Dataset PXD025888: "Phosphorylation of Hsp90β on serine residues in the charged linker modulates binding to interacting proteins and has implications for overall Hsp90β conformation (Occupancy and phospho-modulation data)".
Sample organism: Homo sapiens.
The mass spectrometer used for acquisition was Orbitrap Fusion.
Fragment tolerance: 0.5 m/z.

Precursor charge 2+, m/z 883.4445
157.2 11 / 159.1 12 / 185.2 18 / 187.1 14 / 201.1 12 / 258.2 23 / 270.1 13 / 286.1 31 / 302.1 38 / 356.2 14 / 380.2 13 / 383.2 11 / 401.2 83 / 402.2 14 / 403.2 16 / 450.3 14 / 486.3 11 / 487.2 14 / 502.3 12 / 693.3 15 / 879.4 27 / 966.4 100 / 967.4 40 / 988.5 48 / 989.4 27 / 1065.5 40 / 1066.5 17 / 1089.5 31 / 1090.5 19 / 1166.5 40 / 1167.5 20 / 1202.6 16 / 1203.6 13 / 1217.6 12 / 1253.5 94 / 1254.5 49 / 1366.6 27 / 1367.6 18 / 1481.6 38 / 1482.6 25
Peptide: LASEYLTPEEMVTFK[Label:13C(6)15N(2)], 99%
Mods: a heavy SILAC label on K15
Share of listed intensity explained: 33%
Cleavages seen: 8 of 14
Species: Homo sapiens
What each peak is: a2 = 157.2; b2 = 185.2; y2 = 302.1; b4-H2O = 383.2; b4 = 401.2; b4 isotope = 402.2; y3 = 403.2; y4 = 502.3; y8 = 988.5; y8 isotope = 989.4; y9 = 1089.5; y9 isotope = 1090.5; y10 = 1202.6; y10 isotope = 1203.6